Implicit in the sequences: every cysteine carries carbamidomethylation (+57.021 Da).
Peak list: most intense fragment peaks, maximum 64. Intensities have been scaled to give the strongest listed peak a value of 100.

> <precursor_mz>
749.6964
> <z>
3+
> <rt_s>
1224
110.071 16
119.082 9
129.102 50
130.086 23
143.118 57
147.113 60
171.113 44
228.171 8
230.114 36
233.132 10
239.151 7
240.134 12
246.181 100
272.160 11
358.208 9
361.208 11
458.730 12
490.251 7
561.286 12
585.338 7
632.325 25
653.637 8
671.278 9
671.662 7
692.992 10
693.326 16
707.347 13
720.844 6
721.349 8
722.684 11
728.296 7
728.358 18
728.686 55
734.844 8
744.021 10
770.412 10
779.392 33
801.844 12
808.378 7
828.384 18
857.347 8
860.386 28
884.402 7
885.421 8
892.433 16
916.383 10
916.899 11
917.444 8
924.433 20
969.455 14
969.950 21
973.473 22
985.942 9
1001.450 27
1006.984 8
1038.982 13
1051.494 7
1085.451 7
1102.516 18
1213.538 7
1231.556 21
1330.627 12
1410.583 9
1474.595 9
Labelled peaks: 147.113 = y1 +K, 246.181 = y2 +V, 361.208 = y3 +D, 490.251 = y4 +E, 561.286 = y5 +A, 632.325 = y6 +A, 779.392 = y7 +F, 458.730 = y8^2+ +H, 973.473 = y9 +G, 1102.516 = y10 +E, 1231.556 = y11 +E, 1330.627 = y12 +V, 860.386 = y16^2+, 924.433 = y17^2+ +K, 1038.982 = y19^2+ +TQ, 692.992 = y19^3+, 171.113 = b2 +AV, 272.160 = b3 +T, 585.338 = b6 +QKG, 770.412 = b8 +NA, 917.444 = b9 +M[Oxidation], 734.844 = b14^2+, 808.378 = b15^2+ +F, 1001.450 = b19^2+, 129.102 = y1-H2O, 130.086 = y1-NH3, 228.171 = y2-H2O, 1213.538 = y11-H2O, 828.384 = y16-CH4SO^2+, 892.433 = y17-CH4SO^2+, 1006.984 = y19-CH4SO^2+, 143.118 = a2, 728.358 = p-CH4SO^3+, 744.021 = p-NH3^3+, 230.114 = int(TQ), 358.208 = int(TQK), 110.071 = H immonium, 693.326 = y19^3+ M+1
Rank 1: AVTQKGNAM[Oxidation]VEEGHFAAEDVK (99%)
Modifications: oxidation on M9; Chemical formula: C95H151N27O34S; Mass error: +1.6 ppm; Backbone bonds with an ion: 18 of 20; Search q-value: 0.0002

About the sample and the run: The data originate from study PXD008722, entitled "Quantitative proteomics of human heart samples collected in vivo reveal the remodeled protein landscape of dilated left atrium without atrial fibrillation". The sample analysed here came from Homo sapiens. The sample: material: right atrium biopsy; clinical group: mitral valve regurgitation; fraction: 7. The digest was prepared with trypsin. Acquired on Q Exactive with HCD.